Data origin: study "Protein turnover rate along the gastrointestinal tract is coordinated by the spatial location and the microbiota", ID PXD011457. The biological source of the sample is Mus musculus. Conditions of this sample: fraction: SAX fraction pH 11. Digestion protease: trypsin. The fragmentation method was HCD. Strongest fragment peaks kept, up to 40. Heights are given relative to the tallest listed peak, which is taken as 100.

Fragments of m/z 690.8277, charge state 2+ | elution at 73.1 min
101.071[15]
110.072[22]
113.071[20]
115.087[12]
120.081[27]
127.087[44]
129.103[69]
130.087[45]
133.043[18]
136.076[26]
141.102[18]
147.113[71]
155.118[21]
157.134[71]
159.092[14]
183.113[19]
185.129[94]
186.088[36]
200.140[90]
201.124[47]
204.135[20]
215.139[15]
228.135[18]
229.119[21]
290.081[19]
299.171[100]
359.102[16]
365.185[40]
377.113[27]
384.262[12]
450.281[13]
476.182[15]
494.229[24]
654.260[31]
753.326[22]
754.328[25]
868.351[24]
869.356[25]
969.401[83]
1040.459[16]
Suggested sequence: IANITDVC(+57.02)ESMK [0.99]
Modifications: carbamidomethylation on C8
Formula: C56H97N15O21S2
Calculated monoisotopic mass: 1379.6425 Da
Matched intensity: 71%
Backbone bonds with an ion: 9 of 11
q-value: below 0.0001
Protein match: Hepatocyte nuclear factor 4-alpha (Hnf4a, P49698)
Protein's organism: Mus musculus
Residues the ladder does not order: I1-A2, S10-M11
Ions assigned: y_1 (147.113) | y_3 (365.185) | y_4 (494.229) | y_5 (654.260) | y_6 (753.326) | y_7 (868.351) | y_8 (969.401) | b_2 (185.129) | b_3 (299.171) | y_1-H2O (129.103) | y_1-NH3 (130.087) | a_2 (157.134) | int AN (186.088) | int NI-CO (200.140) | int IT (215.139) | int NI (228.135) | int C(+57.02)E (290.081) | int C(+57.02)ES-H2O (359.102) | int C(+57.02)ES (377.113) | int TDVC(+57.02) (476.182) | imm C(cam) (133.043) | y_7 iso1 (869.356)